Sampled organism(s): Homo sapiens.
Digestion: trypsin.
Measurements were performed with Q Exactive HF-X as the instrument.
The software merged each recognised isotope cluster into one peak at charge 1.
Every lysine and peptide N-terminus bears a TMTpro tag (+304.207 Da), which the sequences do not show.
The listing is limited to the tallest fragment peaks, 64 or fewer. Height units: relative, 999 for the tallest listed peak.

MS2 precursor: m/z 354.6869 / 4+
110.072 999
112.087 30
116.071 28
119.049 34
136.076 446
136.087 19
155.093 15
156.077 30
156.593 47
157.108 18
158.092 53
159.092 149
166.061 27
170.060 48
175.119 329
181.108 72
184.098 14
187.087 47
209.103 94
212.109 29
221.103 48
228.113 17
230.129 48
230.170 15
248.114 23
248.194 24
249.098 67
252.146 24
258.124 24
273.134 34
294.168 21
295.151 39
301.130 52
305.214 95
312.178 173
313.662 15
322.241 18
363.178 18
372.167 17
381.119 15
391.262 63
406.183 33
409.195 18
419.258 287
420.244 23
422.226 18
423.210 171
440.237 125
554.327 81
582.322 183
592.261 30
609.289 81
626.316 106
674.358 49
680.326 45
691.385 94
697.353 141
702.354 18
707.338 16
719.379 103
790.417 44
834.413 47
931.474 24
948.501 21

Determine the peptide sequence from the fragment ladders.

The precursor appears at m/z 354.6869 with charge 4+; its neutral mass is 1414.718 Da.

y series, read from the C-terminus, beginning at water plus a proton (19.018):
y1 175.119: +156.101 = R
y2 312.178: +137.059 = H
y3 440.237: +128.059 = Q
y4 626.316: +186.079 = W
y5 697.353: +71.037 = A
y6 834.413: +137.060 = H
Going from the last y ion to the whole peptide (MH+): 581.31 = a gap (could be N + Y, after taking off the terminal +304.21, in either order)

b series | from N-terminus | start H+ (1.007):
b1 419.258: +418.251 = N with the terminal +304.21
b2 582.322: +163.064 = Y
b3 719.379: +137.057 = H
b4 790.417: +71.038 = A

NYHAWQHR, calculated mass 1414.718 Da, is the peptide that was matched.

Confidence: 0.99
Explained peaks:
175.119 → y1
312.178 → y2
156.593 → y2^2
440.237 → y3
626.316 → y4
313.662 → y4^2
697.353 → y5
834.413 → y6
419.258 → b1
582.322 → b2
719.379 → b3
790.417 → b4
157.108 → y1-18
158.092 → y1-17
294.168 → y2-18
295.151 → y2-17
422.226 → y3-18
423.210 → y3-17
212.109 → y3-17^2
609.289 → y4-17
680.326 → y5-17
409.195 → y6-17^2
702.354 → b3-17
391.262 → a1
554.327 → a2
691.385 → a3
181.108 → internal HA-28
209.103 → internal HA
230.129 → internal AW-28
258.124 → internal AW
273.134 → internal YH-28
301.130 → internal YH
372.167 → internal YHA
110.072 → imm(H)
112.087 → imm(R-17)
136.076 → imm(Y)
159.092 → imm(W)
305.214 → cleaved tag